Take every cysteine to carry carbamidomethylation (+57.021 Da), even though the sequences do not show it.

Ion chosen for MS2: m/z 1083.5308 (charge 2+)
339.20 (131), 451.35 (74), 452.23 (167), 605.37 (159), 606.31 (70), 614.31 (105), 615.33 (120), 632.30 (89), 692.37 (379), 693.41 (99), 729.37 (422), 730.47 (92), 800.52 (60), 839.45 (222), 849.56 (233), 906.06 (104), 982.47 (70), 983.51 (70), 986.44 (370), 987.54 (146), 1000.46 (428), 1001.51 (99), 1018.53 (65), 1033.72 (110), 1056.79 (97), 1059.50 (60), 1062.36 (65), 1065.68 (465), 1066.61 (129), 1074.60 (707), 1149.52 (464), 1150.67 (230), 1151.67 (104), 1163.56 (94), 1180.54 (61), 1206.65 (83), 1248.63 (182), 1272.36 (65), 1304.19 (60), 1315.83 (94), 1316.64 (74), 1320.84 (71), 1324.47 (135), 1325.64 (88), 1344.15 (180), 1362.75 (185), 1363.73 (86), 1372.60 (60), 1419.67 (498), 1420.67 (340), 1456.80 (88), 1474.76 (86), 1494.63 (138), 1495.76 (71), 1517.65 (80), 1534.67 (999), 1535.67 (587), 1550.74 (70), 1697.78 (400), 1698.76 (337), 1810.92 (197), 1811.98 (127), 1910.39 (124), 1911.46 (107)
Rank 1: QQVLYN[Deamidated]GNVYFFSPYPTK (good)
Calculated mass: 2165.0470 Da; Explained intensity: 77%; Cleavages seen: 11 of 17; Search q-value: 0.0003; Protein: Dolichyl-diphosphooligosaccharide--protein glycosyltransferase subunit 1 (CGI_10023347, K1QWZ6); Residues: 146-163; Taxon: Magallana gigas; Residues the ladder does not order: Q1-V3, P14-K18
Peak annotations:
b3-NH3 339.20
b4-H2O 451.35
b4-NH3 452.23
y5 605.37
y5 iso1 606.31
b5-H2O 614.31
b5-NH3 615.33
b5 632.30
y6 692.37
y6 iso1 693.41
b6-H2O 729.37
b6-H2O iso1 730.47
y7 839.45
y14++ 849.56
y15++ 906.06
y8 986.44
y8 iso1 987.54
b9-NH3 1000.46
b9-NH3 iso1 1001.51
parent-H2O++ 1074.60
y9 1149.52
y9 iso1 1150.67
b10-NH3 1163.56
b10 1180.54
y10 1248.63
y11 1362.75
y11 iso1 1363.73
y12 1419.67
y12 iso1 1420.67
b12-H2O 1456.80
b12 1474.76
y13-NH3 1517.65
y13 1534.67
y13 iso1 1535.67
y14 1697.78
y14 iso1 1698.76
y15 1810.92
y15 iso1 1811.98

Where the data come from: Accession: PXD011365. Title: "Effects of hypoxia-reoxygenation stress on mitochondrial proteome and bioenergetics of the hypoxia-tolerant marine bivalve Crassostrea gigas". Sample organism: Magallana gigas. Experimental condition: material: gill mitochondria; extract: phosphoprotein-enriched mitochondrial proteins. The digestion used trypsin. Fragments were measured at unit resolution, so match them within 0.5 m/z.